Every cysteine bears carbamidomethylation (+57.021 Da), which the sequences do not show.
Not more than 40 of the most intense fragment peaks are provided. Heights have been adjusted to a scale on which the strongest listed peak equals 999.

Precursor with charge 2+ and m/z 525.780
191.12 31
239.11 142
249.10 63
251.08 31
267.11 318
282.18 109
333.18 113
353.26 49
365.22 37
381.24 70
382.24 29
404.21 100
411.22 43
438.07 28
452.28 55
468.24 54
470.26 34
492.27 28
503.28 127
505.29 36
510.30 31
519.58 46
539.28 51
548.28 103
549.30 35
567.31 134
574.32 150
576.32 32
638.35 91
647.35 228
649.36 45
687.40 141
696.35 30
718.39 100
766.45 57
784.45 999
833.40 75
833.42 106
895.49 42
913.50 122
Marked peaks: 333.18 -> y3, 404.21 -> y4, 503.28 -> y5, 574.32 -> y6, 687.40 -> y7, 784.45 -> y8, 913.50 -> y9, 267.11 -> b2, 548.28 -> b5, 647.35 -> b6, 718.39 -> b7, 833.42 -> b8, 766.45 -> y8-H2O, 895.49 -> y9-H2O, 249.10 -> b2-H2O, 239.11 -> a2, 282.18 -> PLA internal, 411.22 -> EPLA internal, 452.28 -> PLAVA internal, 567.31 -> PLAVAD internal
Rank 1: HEPLAVADAK
ID confidence: 0.99
Also possible: none in contention
Calculated monoisotopic mass: 1049.5506 Da
Bonds covered: 8 of 9
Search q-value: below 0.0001
Precursor neutral mass: 1049.545 Da
Termini: one end was not made by the enzyme
Stretches of unproven order: A9-K10

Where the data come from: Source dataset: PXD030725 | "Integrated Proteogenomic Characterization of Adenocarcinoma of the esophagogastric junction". Taxonomy: Homo sapiens. Conditions of this sample: material: esophagogastric junction tissue. Protease used: trypsin. Spectra were acquired on autoflex.